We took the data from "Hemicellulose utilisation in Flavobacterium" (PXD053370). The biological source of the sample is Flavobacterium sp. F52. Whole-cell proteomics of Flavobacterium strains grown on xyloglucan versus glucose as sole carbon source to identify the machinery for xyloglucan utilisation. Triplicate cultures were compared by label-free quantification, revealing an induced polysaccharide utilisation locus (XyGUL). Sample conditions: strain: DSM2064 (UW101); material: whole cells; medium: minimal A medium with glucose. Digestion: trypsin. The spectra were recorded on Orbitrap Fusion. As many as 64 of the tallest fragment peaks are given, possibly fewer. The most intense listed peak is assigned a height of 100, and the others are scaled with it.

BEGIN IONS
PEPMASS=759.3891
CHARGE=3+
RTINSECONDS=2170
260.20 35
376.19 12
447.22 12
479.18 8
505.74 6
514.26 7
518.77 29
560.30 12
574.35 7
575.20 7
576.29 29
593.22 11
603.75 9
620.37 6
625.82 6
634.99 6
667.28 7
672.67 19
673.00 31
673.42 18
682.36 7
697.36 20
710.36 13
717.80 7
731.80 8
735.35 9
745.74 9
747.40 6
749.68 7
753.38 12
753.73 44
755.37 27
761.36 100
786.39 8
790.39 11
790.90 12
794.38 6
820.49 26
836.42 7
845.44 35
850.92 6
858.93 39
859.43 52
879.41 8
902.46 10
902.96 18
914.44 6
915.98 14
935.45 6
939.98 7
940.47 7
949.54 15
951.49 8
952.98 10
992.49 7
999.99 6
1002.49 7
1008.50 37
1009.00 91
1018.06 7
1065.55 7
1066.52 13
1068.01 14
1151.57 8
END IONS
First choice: FIDAIHSELVDNYDRLDLK - almost certain
Precursor error: -1.3 ppm
Explained intensity: 50%
Backbone bonds with an ion: 10 of 18
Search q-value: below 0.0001
Observed mass: 2275.145 Da
Residues the ladder does not order: F1-I2, S7-E8, N12-D17, L18-K19
Ion assignments: y2 260.20; y8++ 518.77; y9 1151.57; y9++ 576.29; y10++ 625.82; y11++ 682.36; y13++ 790.39; y14++ 858.93; y17++ 1008.50; y17+++ 672.67; b3 376.19; b4 447.22; b5 560.30; b6 697.36; b17++ 1009.00; b17-H2O++ 999.99; prec-H2O+++ 753.38; prec-NH3+++ 753.73; y17+++ M+1 673.00; y13++ M+1 790.90; y14++ M+1 859.43